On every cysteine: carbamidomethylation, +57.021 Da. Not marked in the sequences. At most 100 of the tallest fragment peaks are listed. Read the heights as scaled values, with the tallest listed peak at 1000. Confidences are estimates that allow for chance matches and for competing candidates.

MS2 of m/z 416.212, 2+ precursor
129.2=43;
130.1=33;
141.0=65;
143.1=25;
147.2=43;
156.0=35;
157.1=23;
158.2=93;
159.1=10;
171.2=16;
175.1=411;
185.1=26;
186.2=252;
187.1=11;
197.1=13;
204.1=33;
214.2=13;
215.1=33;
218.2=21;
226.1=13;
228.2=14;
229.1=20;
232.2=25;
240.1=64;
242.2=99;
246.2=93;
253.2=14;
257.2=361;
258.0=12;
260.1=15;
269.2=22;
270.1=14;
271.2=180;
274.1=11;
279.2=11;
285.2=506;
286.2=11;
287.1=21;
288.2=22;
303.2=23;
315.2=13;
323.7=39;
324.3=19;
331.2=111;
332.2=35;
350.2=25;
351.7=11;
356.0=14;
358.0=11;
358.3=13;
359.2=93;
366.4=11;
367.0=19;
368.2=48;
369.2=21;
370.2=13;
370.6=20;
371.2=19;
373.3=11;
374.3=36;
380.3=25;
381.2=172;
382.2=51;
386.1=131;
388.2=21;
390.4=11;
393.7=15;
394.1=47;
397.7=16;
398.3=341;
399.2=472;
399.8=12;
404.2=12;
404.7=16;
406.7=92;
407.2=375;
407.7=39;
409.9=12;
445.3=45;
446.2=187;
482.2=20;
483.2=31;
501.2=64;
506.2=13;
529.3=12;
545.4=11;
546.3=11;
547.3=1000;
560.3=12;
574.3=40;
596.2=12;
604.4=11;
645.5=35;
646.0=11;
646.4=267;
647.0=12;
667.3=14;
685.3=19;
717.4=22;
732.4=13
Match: GGAVTDPSK [0.99]
Modifications: none | Chemical formula: C34H58N10O14 | Intensity explained: 47% | Protein match: Cytochrome b-c1 complex subunit Rieske, mitochondrial (AB1Y20_000785, A0AB34KBF1) | Position in protein: 38-46 | Species: Prymnesium parvum | Precursor neutral mass: 830.409 Da
Peak labels: {"129.2": "y1-H2O+", "147.2": "y1+", "158.2": "a3+", "186.2": "b3+", "285.2": "b4+", "323.7": "y6++", "331.2": "y3+", "359.2": "y7++", "368.2": "b5-H2O+", "386.1": "b5+", "407.2": "precursor-H2O++", "446.2": "y4+", "483.2": "b6-H2O+", "501.2": "b6+", "547.3": "y5+", "646.4": "y6+", "717.4": "y7+"}

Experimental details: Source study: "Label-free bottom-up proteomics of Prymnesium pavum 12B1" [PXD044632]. The sample analysed here came from Prymnesium parvum. Recorded for this sample: strain: 12B1; material: lyophilized cell pellet; extract: tryptic peptides (urea/SDS lysate). Protease: trypsin. These are CID spectra acquired on Orbitrap Fusion. The fragment scans are low resolution (about ±0.5 m/z).